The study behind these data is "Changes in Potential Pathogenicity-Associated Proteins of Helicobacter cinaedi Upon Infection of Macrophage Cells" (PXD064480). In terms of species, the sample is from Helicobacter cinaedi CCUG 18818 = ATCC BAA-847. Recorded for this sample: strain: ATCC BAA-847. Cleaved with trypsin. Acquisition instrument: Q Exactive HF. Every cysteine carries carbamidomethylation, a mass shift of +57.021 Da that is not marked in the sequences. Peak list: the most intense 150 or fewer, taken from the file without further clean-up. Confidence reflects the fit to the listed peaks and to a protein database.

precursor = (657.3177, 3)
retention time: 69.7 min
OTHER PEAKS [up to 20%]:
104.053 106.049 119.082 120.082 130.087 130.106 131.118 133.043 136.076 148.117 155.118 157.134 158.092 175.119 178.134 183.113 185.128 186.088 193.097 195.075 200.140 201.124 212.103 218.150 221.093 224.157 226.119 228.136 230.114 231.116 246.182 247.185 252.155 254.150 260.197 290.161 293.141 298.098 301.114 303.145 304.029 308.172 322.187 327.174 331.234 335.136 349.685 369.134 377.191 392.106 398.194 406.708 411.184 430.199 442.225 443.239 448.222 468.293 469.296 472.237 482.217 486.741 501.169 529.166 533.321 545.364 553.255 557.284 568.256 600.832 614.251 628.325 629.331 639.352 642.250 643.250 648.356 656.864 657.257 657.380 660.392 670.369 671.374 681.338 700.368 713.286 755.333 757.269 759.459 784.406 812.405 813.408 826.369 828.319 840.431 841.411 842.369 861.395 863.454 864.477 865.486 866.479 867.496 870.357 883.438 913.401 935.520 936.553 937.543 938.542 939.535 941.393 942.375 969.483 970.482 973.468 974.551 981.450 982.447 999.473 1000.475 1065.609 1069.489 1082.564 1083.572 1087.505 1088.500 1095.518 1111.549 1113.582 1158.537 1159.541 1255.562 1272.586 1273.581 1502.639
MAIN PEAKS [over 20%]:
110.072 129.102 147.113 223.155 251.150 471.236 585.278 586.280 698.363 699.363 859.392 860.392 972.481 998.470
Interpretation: HLGYNINADLCACHIAK
Match confidence: almost certain, 99%
Modifications: only the fixed ones
Chemical formula: C84H132N26O25S2
Precursor mass error: +0.7 ppm
Share of listed intensity explained: 68%
Bonds covered: 14 of 16
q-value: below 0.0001
Protein match: Acetylglutamate kinase (argB, A0AAI8QHP4)
Position in protein: 177-193
Observed mass: 1968.931 Da
Residues whose order the peaks leave open: H1-L2, C11-A12
Peaks accounted for: 147.113: y1 | 218.150: y2 | 331.234: y3 | 468.293: y4 | 628.325: y5 | 859.392: y7 | 430.199: y7 2+ | 972.481: y8 | 486.741: y8 2+ | 1087.505: y9 | 1158.537: y10 | 1272.586: y11 | 251.150: b2 | 308.172: b3 | 471.236: b4 | 585.278: b5 | 293.141: b5 2+ | 698.363: b6 | 349.685: b6 2+ | 812.405: b7 | 406.708: b7 2+ | 883.438: b8 | 442.225: b8 2+ | 998.470: b9 | 1111.549: b10 | 1502.639: b13 | 129.102: y1-H2O | 130.087: y1-NH3 | 200.140: y2-H2O | 201.124: y2-NH3 | 842.369: y7-NH3 | 1069.489: y9-H2O | 1255.562: y11-NH3 | 290.161: b3-H2O | 568.256: b5-NH3 | 681.338: b6-NH3 | 398.194: b7-NH3 2+ | 981.450: b9-NH3 | 223.155: a2 | 443.239: a4 | 557.284: a5 | 670.369: a6 | 784.406: a7 | 157.134: int(IA-CO) | 158.092: int(NA-CO) | 185.128: int(IA) | 186.088: int(NA) | 193.097: int(GY-CO) | 221.093: int(GY) | 228.136: int(NI) | 298.098: int(CH) | 301.114: int(NAD) | 322.187: int(HIA) | 335.136: int(GYN) | 369.134: int(ACH) | 392.106: int(CAC) | 411.184: int(CHI) | 448.222: int(LGYN) | 482.217: int(ACHI) | 529.166: int(CACH) | 110.072: immonium H | 133.043: immonium C(cam) | 136.076: immonium Y | 130.106: y1-H2O 13C | 148.117: y1 13C | 224.157: a2 13C | 252.155: b2 13C | 469.296: y4 13C | 472.237: b4 13C | 586.280: b5 13C | 629.331: y5 13C | 671.374: a6 13C | 813.408: b7 13C | 860.392: y7 13C | 861.395: y7 13C2 | 982.447: b9-NH3 13C | 999.473: b9 13C | 1000.475: b9 13C2 | 1088.500: y9 13C | 1159.541: y10 13C | 1273.581: y11 13C
Probably mixed in: NPESQVDLATLK (2+), giving 212.103: b2 | 260.197: y2 | 545.364: y5 | 660.392: y6 | 759.459: y7 | 974.551: y9